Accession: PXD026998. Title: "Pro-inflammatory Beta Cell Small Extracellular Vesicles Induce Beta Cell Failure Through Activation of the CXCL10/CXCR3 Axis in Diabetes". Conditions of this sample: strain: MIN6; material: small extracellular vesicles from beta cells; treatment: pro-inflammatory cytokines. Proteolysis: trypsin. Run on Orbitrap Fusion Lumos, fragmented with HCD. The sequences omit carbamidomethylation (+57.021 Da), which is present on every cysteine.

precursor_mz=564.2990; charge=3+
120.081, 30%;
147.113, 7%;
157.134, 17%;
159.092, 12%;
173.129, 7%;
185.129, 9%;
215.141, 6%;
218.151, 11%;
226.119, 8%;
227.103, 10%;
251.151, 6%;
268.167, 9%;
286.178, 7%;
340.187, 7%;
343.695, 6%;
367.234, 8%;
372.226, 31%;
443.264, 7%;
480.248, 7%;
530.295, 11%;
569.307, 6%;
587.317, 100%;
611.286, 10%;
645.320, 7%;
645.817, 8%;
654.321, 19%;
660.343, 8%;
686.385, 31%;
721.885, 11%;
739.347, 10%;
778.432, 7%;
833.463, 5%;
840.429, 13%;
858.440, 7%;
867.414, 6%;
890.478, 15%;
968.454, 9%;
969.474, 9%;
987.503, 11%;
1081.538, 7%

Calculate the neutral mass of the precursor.
(m/z − 1.00728) × 3 = 1689.875 Da.

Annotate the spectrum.
147.113: y1; 372.226: y3; 443.264: y4; 530.295: y5; 587.317: y6; 686.385: y7; 343.695: y7++; 833.463: y8; 890.478: y9; 858.440: b8; 569.307: y6-H2O; 840.429: b8-H2O; 987.503: b9-H2O; 215.141: int(TL); 226.119: int(PQ); 120.081: imm F; 159.092: imm W

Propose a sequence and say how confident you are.
GTWTLELGFVGSAPQK
P(correct): 0.99
Likely also present: ALTVPELTQQMFDAK [z=3] - 185.129: b2; 218.151: y2; 286.178: b3; 480.248: y4; 611.286: y5; 739.347: y6; 968.454: y8; 1081.538: y9